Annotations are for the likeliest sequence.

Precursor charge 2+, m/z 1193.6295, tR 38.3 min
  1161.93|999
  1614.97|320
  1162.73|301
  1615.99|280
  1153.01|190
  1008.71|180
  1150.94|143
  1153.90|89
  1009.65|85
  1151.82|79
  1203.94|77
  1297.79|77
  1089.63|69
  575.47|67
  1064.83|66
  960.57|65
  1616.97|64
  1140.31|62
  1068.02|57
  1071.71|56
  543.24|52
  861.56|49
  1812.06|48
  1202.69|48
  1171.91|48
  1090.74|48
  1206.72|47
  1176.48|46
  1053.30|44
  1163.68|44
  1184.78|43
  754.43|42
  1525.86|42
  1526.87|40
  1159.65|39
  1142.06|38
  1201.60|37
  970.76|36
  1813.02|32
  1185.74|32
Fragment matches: 575.47 = y5 | 861.56 = y8 +NGD | 960.57 = y9 +V | 1089.63 = y10 +E | 1202.69 = y11 +I | 1614.97 = y15 | 1053.30 = y19++ | 543.24 = b5 | 1525.86 = b14 | 1812.06 = b17 +NGD | 754.43 = b7-H2O | 1090.74 = y10 isotope | 1526.87 = b14 isotope | 1615.99 = y15 isotope | 1813.02 = b17 isotope
Best candidate: [Gln->pyro-Glu]-QVANM[Oxidation]TKPTTIIEVNGDTITIK [0.90]
Elemental formula: C103H176N26O36S; Monoisotopic mass: 2385.2461 Da; Cleavages seen: 8 of 21; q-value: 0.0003; Protein match: Fatty acid binding protein 3 (FABP3, F6Q6W4); Neutral mass: 2385.244 Da; Order taken from the database: Q1-A3, N4-M5, T6-K7, P8-I11, N15-D17, T18-K22

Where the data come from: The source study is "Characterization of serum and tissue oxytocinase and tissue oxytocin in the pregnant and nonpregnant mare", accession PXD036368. The sample material stems from Equus caballus. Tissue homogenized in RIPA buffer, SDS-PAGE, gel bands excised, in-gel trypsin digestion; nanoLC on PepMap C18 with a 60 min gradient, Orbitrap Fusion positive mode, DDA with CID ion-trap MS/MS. The proteins underwent trypsin digestion. These spectra were measured on Orbitrap Fusion. Fragments were measured at unit resolution, so match them within 0.5 m/z.